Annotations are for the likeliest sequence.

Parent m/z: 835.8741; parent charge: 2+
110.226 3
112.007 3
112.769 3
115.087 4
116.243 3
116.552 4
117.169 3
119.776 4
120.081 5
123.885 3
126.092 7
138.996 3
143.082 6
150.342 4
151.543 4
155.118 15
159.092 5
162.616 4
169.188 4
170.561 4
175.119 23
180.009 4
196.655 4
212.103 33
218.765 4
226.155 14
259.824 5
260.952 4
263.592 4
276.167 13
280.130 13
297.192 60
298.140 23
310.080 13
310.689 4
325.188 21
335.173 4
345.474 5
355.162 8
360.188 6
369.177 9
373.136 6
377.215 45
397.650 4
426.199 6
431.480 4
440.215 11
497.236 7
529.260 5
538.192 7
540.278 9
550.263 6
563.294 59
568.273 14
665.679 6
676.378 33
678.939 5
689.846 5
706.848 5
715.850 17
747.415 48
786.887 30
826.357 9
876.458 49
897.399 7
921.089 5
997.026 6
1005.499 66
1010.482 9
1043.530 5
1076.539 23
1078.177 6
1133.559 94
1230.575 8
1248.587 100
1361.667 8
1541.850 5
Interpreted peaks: 115.087 (a2) | 143.082 (b2) | 159.092 (imm. W) | 175.119 (y1) | 212.103 (b3-98) | 276.167 (y2) | 310.080 (b3) | 325.188 (b4-98) | 360.188 (y3-17) | 373.136 (int DGAE) | 377.215 (y3) | 440.215 (b5-98) | 497.236 (b6-98) | 538.192 (b5) | 563.294 (y4) | 568.273 (b7-98) | 676.378 (y5) | 715.850 (y13-98^2+) | 747.415 (y6) | 786.887 (parent-98^2+) | 826.357 (b9-98) | 876.458 (y7) | 897.399 (b10-98) | 1005.499 (y8) | 1010.482 (b11-98) | 1076.539 (y9) | 1133.559 (y10) | 1230.575 (y11-18) | 1248.587 (y11) | 1361.667 (y12)
Call: AAS[Phospho]LDGAEEALWTTR
Estimated confidence: 99%
Chemical formula: C68H108N19O28P
Calculated mass: 1669.7349 Da
Intensity explained: 71%
Backbone bonds with an ion: 13 of 14
Neutral mass: 1669.734 Da

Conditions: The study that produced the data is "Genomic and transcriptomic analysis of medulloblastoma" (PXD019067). Sample species: Mus musculus. Recorded for this sample: material: cerebellar neural progenitor cells (primary culture); extract: phosphopeptides. The proteins were cleaved with trypsin. Instrument = LTQ Orbitrap Elite.